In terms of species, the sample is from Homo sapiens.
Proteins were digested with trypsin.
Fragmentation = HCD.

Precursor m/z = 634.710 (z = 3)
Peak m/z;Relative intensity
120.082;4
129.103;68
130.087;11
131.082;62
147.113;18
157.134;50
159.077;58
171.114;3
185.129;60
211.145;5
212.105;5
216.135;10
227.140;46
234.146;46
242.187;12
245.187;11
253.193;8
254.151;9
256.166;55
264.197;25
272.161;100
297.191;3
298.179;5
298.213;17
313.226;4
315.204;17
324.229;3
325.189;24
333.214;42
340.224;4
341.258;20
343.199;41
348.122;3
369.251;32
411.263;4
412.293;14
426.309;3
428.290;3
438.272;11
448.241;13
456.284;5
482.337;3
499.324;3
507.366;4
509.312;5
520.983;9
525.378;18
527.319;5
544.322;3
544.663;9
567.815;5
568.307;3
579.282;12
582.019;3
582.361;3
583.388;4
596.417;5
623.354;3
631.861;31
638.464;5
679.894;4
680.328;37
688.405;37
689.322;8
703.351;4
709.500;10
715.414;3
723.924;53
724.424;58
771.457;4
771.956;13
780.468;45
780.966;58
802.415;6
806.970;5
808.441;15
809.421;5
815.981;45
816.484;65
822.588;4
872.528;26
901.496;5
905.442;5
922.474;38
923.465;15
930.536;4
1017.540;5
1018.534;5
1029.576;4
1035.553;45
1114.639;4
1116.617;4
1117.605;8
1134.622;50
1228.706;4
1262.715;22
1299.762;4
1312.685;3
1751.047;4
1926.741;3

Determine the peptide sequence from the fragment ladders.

The 3+ precursor ion, m/z 634.710, has neutral mass 1901.108 Da.

The y series goes from the C-terminus, and its starting value is water plus a proton (19.018):
y1 147.113: +128.095 = K
y2 234.146: +87.033 = S
y3 333.214: +99.068 = V
y4 448.241: +115.027 = D
y5 579.282: +131.041 = M
y6 680.328: +101.046 = T
y8 922.474: +242.146 = tentatively E + L/I, or K + N, order unknown
y9 1035.553: +113.079 = L/I
y10 1134.622: +99.069 = V
y11 1262.715: +128.093 = K
MH+ - last y ion: 639.40 = residues not identified by this step

b-ion series, N-terminus onward, starting at 1.007 (a proton):
b2 159.077: +158.070 = tentatively A + S, or G + T, order unknown
b3 272.161: +113.084 = L/I
b4 343.199: +71.038 = A
b5 456.284: +113.085 = L/I
b6 527.319: +71.035 = A

Joining the ladders at b 527.319 and y 1262.715: 113.09 = L/I

The steps fix (158.070 Da)LALALKVL(242.146 Da)TMDVSK, where a mass stands for residues that they leave open. L is written for L/I.

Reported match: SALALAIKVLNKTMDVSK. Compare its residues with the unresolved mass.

158.070 = SA (calculated 158.069)
242.146 = NK (calculated 242.138)
Whole peptide: calculated 1901.102 Da, measured 1901.108.

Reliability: 99%
Peak labels:
m/z 129.103: y1-H2O
m/z 130.087: y1-NH3
m/z 131.082: a2
m/z 147.113: y1
m/z 157.134: internal AL-CO
m/z 159.077: b2
m/z 185.129: internal AL
m/z 216.135: y2-H2O
m/z 234.146: y2
m/z 242.187: internal IK
m/z 254.151: b3-H2O
m/z 256.166: internal ALA
m/z 272.161: b3
m/z 298.213: internal LAL
m/z 313.226: internal AIK
m/z 315.204: y3-H2O
m/z 325.189: b4-H2O
m/z 333.214: y3
m/z 341.258: internal IKV
m/z 343.199: b4
m/z 348.122: internal TMD
m/z 369.251: internal ALAL
m/z 412.293: internal AIKV
m/z 426.309: internal LAIK
m/z 428.290: a5
m/z 438.272: b5-H2O
m/z 448.241: y4
m/z 456.284: b5
m/z 499.324: a6
m/z 509.312: b6-H2O
m/z 527.319: b6
m/z 544.322: y15 3+
m/z 567.815: y10 2+
m/z 579.282: y5
m/z 582.019: y16 3+
m/z 623.354: y11-NH3 2+
m/z 631.861: y11 2+
m/z 679.894: y12-NH3 2+
m/z 680.328: y6
m/z 688.405: y12 2+
m/z 715.414: y13-NH3 2+
m/z 723.924: y13 2+
m/z 724.424: y13 2+ isotope
m/z 771.457: y14-H2O 2+
m/z 771.956: y14-NH3 2+
m/z 780.468: y14 2+
m/z 780.966: y14 2+ isotope
m/z 806.970: y15-H2O 2+
m/z 815.981: y15 2+
m/z 816.484: y15 2+ isotope
m/z 872.528: y16 2+
m/z 905.442: y8-NH3
m/z 922.474: y8
m/z 1017.540: y9-H2O
m/z 1018.534: y9-NH3
m/z 1035.553: y9
m/z 1116.617: y10-H2O
m/z 1117.605: y10-NH3
m/z 1134.622: y10
m/z 1262.715: y11